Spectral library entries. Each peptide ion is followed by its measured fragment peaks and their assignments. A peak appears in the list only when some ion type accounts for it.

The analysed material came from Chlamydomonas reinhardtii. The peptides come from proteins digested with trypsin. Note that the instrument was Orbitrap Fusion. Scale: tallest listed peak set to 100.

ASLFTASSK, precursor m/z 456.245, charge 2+
120.081 18 Imm-F
129.102 10 y1-H2O
131.081 16 a2
159.076 15 b2
254.149 31 b3-H2O
321.176 24 y3
392.214 20 y4
493.261 81 y5
622.319 17 y6-H2O
640.329 100 y6
753.413 50 y7
840.447 15 y8
Assignment confidence: 99%

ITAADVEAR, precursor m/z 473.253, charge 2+
175.119 7 y1
187.144 44 a2
197.128 17 b2-H2O
215.139 16 b2
246.156 15 y2
268.165 18 b3-H2O
375.198 13 y3
589.294 28 y5
660.333 46 y6
731.368 100 y7
832.417 54 y8
Assignment confidence: 99%

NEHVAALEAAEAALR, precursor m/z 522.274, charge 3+
175.119 32 y1
359.240 43 y3
381.151 25 b3
430.277 100 y4
432.713 52 b8++
468.232 19 b9++
468.732 19 b9++ isotope
480.220 19 b4
541.306 18 y5-H2O
551.257 27 b5
559.319 99 y5
622.293 80 b6
630.355 80 y6
701.394 47 y7
735.378 47 b7
864.419 58 b8
935.458 18 b9
Assignment confidence: 99%